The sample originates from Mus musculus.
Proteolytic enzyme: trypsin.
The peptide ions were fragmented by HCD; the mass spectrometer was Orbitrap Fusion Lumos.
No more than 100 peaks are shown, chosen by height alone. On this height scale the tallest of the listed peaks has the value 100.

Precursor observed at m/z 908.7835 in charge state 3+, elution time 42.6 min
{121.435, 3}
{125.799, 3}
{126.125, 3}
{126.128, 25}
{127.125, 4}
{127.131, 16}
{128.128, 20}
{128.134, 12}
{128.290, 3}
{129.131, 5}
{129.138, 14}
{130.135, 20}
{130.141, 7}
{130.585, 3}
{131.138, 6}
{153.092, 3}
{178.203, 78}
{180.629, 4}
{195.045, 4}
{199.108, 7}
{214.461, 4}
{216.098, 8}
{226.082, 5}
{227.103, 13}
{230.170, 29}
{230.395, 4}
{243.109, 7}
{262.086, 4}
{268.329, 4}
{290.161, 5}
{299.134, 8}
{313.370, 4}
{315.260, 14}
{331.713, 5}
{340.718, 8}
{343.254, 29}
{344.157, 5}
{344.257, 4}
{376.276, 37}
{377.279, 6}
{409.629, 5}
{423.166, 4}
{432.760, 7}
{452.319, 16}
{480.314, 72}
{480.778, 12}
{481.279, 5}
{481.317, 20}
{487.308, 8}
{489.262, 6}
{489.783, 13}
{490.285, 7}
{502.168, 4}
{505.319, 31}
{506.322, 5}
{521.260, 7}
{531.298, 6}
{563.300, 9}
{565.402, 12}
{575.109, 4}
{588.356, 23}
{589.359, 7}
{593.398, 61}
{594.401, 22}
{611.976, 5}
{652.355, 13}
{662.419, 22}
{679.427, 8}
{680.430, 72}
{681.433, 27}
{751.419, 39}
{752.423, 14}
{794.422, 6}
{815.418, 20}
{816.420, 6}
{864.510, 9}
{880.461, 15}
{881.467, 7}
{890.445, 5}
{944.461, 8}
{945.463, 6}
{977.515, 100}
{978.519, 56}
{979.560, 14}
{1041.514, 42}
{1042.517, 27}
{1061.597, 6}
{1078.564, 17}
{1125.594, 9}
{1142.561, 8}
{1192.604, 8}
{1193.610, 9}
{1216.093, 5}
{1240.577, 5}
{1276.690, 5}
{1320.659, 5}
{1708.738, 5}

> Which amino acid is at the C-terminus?
Lysine (K).

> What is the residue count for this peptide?
19 residues long.

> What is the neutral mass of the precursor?
2723.329 Da, calculated as (m/z − 1.00728) × 3.

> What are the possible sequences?
- (+229.16)-LHISPSNM(+15.99)TNQNTPEYM(+15.99)EK(+229.16) (0.99)

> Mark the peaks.
126.125 reporter ion | 126.128 reporter ion | 127.125 reporter ion | 127.131 reporter ion | 128.128 reporter ion | 128.134 reporter ion | 129.131 reporter ion | 129.138 reporter ion | 130.135 reporter ion | 130.141 reporter ion | 131.138 reporter ion | 199.108 internal TP | 216.098 internal TN | 227.103 internal PE | 230.170 cleaved tag | 243.109 internal NQ | 262.086 internal NM(+15.99) | 299.134 internal PSN | 315.260 a1 | 331.713 b4-H2O(2+) | 340.718 b4(2+) | 343.254 b1 | 344.157 internal TNQ | 344.257 b1 M+1 | 376.276 y1 | 377.279 y1 M+1 | 432.760 b6(2+) | 452.319 a2 | 480.314 b2 | 480.778 b7-H2O(2+) | 481.279 b7-H2O(2+) M+1 | 481.317 b2 M+1 | 487.308 y2-H2O | 489.262 y6-CH4SO(2+) | 489.783 b7(2+) | 490.285 b7(2+) M+1 | 505.319 y2 | 506.322 y2 M+1 | 521.260 y6(2+) | 563.300 b8(2+) | 565.402 a3 | 588.356 y3-CH4SO | 589.359 y3-CH4SO M+1 | 593.398 b3 | 594.401 b3 M+1 | 652.355 y3 | 662.419 b4-H2O | 680.430 b4 | 681.433 b4 M+1 | 751.419 y4-CH4SO | 752.423 y4-CH4SO M+1 | 815.418 y4 | 816.420 y4 M+1 | 864.510 b6 | 880.461 y5-CH4SO | 881.467 y5-CH4SO M+1 | 944.461 y5 | 945.463 y5 M+1 | 977.515 y6-CH4SO | 978.519 y6-CH4SO M+1 | 1041.514 y6 | 1042.517 y6 M+1 | 1061.597 b8-CH4SO | 1078.564 y7-CH4SO | 1125.594 b8 | 1142.561 y7 | 1192.604 y8-CH4SO | 1193.610 y8-CH4SO M+1 | 1276.690 b10-CH4SO | 1320.659 y9-CH4SO